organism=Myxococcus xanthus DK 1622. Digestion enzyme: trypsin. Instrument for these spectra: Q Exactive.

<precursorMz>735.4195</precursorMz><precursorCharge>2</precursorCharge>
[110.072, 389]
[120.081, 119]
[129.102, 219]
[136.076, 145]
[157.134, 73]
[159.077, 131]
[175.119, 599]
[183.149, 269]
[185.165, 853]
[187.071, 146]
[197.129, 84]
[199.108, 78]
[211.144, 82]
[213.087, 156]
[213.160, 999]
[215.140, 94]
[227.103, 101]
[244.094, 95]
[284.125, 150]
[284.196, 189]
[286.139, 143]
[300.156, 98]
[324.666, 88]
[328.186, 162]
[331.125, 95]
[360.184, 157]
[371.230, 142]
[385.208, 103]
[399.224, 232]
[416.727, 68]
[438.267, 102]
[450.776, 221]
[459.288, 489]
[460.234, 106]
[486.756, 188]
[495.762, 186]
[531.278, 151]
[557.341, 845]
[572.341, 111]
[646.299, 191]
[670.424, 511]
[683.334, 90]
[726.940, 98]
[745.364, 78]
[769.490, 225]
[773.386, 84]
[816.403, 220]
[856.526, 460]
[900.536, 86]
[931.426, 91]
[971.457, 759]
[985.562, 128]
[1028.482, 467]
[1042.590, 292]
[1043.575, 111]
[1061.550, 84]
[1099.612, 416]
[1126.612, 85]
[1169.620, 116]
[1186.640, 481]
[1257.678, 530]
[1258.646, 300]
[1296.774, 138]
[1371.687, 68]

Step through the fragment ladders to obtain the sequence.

Neutral mass 1468.824 Da (precursor m/z 735.4195, 2+).

y series, read from the C-terminus, starting from water plus a proton (19.018):
y1 175.119: +156.101 = R
y? 557.341: +382.222 = a gap, not read here
y? 670.424: +113.083 = L/I
y? 769.490: +99.066 = V
y? 856.526: +87.036 = S
y? 985.562: +129.036 = E
y? 1042.590: +57.028 = G
y? 1099.612: +57.022 = G
y? 1186.640: +87.028 = S
y? 1257.678: +71.038 = A
Spacing between the final y ion and MH+: 212.15 = possibly L/I + V

b series, read from the N-terminus, starting from a proton (1.007):
b2 213.160: +212.153 = possibly L/I + V
b3 284.196: +71.036 = A
b4 371.230: +87.034 = S

From these steps alone: <gap 212.153>ASGGESVL<gap 382.222>R. L is written for L/I.

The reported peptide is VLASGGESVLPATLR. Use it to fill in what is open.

The gap of 212.153 is VL, calculated 212.152.
The gap of 382.222 is PATL, calculated 382.222.
Its calculated mass is 1468.825 Da, and the precursor gives 1468.824.

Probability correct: 0.99
Ion assignments: 159.077 = int AS, 175.119 = y1, 183.149 = int LP-CO, 185.165 = a2, 187.071 = int GE, 197.129 = int TL-H2O, 211.144 = int LP, 213.160 = b2, 215.140 = int TL, 244.094 = int GGE, 284.196 = b3, 331.125 = int SGGE, 371.230 = b4, 557.341 = y5, 670.424 = y6, 683.334 = b8-H2O, 769.490 = y7, 856.526 = y8, 985.562 = y9, 1042.590 = y10, 1099.612 = y11, 1169.620 = y12-NH3, 1186.640 = y12, 1257.678 = y13